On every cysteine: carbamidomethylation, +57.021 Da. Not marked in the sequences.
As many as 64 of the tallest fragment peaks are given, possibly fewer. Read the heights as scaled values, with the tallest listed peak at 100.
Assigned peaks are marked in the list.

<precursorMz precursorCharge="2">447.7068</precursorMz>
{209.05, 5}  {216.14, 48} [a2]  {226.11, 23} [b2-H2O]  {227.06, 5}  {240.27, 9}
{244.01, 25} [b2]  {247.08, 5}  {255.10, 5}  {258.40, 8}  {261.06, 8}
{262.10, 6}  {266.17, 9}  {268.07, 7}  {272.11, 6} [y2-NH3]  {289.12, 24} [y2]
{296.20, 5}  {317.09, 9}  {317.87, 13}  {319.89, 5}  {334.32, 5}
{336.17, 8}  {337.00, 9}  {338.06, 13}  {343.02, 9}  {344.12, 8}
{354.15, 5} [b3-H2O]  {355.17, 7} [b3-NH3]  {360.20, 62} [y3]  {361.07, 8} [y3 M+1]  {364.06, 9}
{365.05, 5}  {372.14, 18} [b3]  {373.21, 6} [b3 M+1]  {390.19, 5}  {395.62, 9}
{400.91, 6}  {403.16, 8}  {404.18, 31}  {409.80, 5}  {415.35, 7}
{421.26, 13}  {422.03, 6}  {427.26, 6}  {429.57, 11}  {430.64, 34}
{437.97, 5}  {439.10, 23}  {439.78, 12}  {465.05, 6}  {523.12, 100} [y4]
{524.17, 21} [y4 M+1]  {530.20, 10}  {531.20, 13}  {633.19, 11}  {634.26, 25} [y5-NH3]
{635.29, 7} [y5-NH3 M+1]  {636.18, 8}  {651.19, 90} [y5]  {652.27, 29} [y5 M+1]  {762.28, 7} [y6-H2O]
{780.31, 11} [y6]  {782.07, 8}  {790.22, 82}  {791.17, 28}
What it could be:
1. NEQYANR (0.99)
Modified residues: none; Elemental formula: C36H55N13O14; Mass error: -0.1 ppm; Explained intensity: 50%; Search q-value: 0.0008; Protein match: Methylenetetrahydrofolate--tRNA-(uracil-5-)-methyltransferase TrmFO (trmFO, P39815); Protein positions: 417-423

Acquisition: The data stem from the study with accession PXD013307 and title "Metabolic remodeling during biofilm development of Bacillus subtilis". Organism of origin: Bacillus subtilis subsp. subtilis NCIB 3610 = ATCC 6051 = DSM 10. Conditions of this sample: strain: NCIB 3610; material: pellicle biofilm cells; time: 32 h. The proteins underwent trypsin digestion. Note that fragmentation was by HCD. Fragment masses are of low resolution, good to about 0.5 m/z.